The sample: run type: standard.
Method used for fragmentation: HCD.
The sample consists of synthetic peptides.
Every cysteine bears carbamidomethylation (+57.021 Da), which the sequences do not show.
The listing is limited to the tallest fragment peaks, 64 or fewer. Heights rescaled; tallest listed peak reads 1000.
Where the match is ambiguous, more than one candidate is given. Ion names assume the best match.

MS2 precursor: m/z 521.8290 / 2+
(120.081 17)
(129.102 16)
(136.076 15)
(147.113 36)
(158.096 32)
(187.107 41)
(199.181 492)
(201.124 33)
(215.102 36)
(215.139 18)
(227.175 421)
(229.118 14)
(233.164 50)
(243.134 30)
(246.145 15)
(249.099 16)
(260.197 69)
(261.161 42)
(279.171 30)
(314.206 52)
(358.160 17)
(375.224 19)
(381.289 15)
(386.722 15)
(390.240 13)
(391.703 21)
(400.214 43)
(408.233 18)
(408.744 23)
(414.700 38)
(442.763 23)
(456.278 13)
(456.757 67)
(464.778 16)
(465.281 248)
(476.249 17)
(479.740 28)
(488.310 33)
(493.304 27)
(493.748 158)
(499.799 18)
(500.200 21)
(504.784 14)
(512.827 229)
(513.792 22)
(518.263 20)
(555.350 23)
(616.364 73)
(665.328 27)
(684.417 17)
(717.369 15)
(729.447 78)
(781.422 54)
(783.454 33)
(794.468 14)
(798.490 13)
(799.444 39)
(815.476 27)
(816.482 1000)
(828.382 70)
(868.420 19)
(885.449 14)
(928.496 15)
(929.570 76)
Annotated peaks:
* 129.102 = y1-H2O
* 147.113 = y1
* 199.181 = a2
* 201.124 = int(LS)
* 227.175 = b2
* 229.118 = int(LD)
* 260.197 = y2
* 314.206 = b3
* 375.224 = y3
* 408.744 = y7(2+)
* 456.278 = y8-H2O(2+)
* 465.281 = y8(2+)
* 488.310 = y4
* 512.827 = precursor-H2O(2+)
* 555.350 = b5
* 616.364 = y5
* 729.447 = y6
* 783.454 = b7
* 799.444 = y7-NH3
* 816.482 = y7
* 929.570 = y8
Shortlist:
1) LLSLQLDIK, probability 99%
Calculated mass: 1041.6434 Da; Bonds covered: 8 of 8; Order taken from the database: none